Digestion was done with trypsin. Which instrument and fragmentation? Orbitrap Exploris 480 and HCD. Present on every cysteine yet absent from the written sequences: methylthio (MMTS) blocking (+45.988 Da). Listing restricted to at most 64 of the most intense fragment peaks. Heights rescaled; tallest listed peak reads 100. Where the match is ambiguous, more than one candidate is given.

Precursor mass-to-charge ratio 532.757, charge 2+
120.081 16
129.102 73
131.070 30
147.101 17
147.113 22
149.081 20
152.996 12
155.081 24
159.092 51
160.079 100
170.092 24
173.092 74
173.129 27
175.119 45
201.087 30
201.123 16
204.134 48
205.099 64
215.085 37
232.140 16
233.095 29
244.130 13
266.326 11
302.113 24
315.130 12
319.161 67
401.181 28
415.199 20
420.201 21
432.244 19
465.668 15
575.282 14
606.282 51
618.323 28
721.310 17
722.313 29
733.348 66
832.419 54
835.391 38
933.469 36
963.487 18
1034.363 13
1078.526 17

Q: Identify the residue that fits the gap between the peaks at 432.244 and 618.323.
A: The interval measures 186.079 and matches tryptophan (W), residue mass 186.079.

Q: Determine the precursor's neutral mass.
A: 1063.499 Da, which is the difference m/z − 1.00728 multiplied by 2.

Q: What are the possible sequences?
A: MTVDWIDGK (99%)

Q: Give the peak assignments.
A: {"129.102": "y1-18", "147.113": "y1", "159.092": "Imm-W", "204.134": "y2", "205.099": "a2", "215.085": "b2-18", "233.095": "b2", "319.161": "y3", "401.181": "int. VDW", "415.199": "int. DWI", "432.244": "y4", "618.323": "y5", "733.348": "y6", "832.419": "y7", "933.469": "y8"}

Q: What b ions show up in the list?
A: b2.

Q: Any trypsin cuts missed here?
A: None were missed.